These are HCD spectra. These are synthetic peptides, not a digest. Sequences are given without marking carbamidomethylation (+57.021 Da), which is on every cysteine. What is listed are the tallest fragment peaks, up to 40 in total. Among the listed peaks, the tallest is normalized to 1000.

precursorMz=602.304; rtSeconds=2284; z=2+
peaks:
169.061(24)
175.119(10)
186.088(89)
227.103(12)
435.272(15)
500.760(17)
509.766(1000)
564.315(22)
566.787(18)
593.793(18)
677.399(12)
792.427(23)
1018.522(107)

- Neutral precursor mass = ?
  A neutral mass of 1202.593 Da follows from (m/z − 1.00728) × 2.

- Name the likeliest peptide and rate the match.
  ANPEDLEFIR (secure)

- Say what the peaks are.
  b2-NH3 at 169.061 | y1 at 175.119 | b2 at 186.088 | internal-PE at 227.103 | y3 at 435.272 | y8-H2O^2 at 500.760 | y8^2 at 509.766 | y4 at 564.315 | y9^2 at 566.787 | precursor-NH3^2 at 593.793 | y5 at 677.399 | y6 at 792.427 | y8 at 1018.522

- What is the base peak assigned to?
  m/z 509.766 is due to y8^2, that is, the last 8 residues (PEDLEFIR), charge 2+.

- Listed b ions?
  b2.

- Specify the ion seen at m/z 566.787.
  The signal at m/z 566.787 is annotated y9^2: the last 9 residues (NPEDLEFIR), charge 2+.